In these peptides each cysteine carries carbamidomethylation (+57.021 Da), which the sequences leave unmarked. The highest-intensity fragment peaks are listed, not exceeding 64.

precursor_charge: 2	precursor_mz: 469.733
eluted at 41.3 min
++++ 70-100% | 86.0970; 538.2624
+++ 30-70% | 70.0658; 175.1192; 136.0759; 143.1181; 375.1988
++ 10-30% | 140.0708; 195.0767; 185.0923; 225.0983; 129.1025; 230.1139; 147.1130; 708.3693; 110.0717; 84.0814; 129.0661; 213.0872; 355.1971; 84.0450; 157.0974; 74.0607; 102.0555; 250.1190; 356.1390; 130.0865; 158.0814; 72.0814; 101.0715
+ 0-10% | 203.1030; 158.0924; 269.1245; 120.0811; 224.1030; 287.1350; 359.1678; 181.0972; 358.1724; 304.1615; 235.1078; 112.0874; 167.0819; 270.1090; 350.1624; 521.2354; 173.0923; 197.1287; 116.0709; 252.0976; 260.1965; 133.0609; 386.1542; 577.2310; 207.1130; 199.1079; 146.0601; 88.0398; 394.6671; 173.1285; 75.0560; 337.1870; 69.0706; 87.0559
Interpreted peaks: 175.1192 (y1); 304.1615 (y2); 375.1988 (y3); 538.2624 (y4); 708.3693 (y6); 158.0924 (y1-NH3); 287.1350 (y2-NH3); 358.1724 (y3-NH3); 521.2354 (y4-NH3); 213.0872 (b2-H2O); 270.1090 (b3-H2O); 102.0555 (a1); 203.1030 (a2); 207.1130 (internal-YA-CO); 235.1078 (internal-YA); 74.0607 (immonium T); 84.0450 (immonium E-H2O); 86.0970 (immonium L/I); 112.0874 (immonium R-NH3); 136.0759 (immonium Y)
Candidate peptides:
  ETGIYAER (near certain, 99%)
Theoretical neutral mass: 937.4505 Da | Bonds covered: 5 of 7 | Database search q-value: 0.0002 | Measured neutral mass: 937.451 Da | Order not shown by the fragments: E1-T2, G3-I4

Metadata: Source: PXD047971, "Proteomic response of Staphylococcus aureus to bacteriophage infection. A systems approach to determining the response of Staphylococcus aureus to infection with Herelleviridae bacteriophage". Organism(s): Staphylococcus aureus. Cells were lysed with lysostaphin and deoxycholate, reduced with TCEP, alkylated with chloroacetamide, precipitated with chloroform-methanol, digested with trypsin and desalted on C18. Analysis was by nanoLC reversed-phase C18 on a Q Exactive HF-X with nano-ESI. Protease: trypsin.